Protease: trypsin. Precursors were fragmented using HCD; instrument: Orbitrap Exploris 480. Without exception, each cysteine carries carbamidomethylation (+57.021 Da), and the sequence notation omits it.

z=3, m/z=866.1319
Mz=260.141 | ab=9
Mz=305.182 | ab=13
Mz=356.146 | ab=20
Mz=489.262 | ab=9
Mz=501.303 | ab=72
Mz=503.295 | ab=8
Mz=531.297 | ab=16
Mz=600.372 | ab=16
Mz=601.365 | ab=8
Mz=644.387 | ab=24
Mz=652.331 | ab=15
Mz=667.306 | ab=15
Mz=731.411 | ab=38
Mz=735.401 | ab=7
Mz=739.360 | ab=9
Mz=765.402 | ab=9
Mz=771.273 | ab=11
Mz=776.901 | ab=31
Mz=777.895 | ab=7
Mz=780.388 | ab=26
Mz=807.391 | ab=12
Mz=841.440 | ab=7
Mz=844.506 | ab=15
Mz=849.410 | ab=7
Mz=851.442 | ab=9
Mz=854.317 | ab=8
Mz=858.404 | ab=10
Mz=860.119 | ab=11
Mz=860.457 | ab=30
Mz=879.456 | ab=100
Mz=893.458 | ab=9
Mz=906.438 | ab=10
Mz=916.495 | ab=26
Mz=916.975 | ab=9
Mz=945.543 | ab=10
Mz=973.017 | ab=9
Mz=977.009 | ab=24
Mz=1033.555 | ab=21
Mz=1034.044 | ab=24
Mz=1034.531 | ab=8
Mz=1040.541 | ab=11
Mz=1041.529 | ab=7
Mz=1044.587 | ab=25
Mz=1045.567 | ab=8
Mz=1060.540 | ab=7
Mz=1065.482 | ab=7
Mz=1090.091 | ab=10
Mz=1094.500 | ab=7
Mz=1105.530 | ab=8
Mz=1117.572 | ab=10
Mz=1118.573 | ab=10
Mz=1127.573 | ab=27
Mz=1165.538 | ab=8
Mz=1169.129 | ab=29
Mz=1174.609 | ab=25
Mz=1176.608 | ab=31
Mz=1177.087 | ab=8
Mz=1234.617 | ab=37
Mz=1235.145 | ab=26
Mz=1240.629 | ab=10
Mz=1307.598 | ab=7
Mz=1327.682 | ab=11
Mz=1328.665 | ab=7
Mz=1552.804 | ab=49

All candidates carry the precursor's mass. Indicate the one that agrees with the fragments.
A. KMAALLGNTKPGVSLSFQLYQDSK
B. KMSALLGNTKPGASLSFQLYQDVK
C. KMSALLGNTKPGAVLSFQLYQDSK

KMSALLGNTKPGASLSFQLYQDVK, labeled B. Matched ions (b and y): 3 for A, 21 for B and 12 for C.

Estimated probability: 0.99
Peaks accounted for: b2 = 260.141, y4 = 489.262, b5 = 531.297, b6 = 644.387, y5 = 652.331, b15++ = 735.401, y6 = 765.402, y14++ = 776.901, prec-H2O+++ = 860.119, prec-NH3+++ = 860.457, y7 = 893.458, b9 = 916.495, b19++ = 973.017, y18++ = 977.009, y19++ = 1033.555, y8 = 1040.541, b10 = 1044.587, b20-H2O++ = 1045.567, y20++ = 1090.091, b21++ = 1118.573, y9 = 1127.573, y22++ = 1169.129, y11 = 1327.682, y14 = 1552.804
Looks chimeric with: DLATHELVPEEWGGDTIMVPVSAK (3+), giving y3 = 305.182, y5 = 501.303, y6 = 600.372, b6 = 667.306, y7 = 731.411, b7 = 780.388, b8 = 879.456, y9 = 945.543, y12 = 1174.609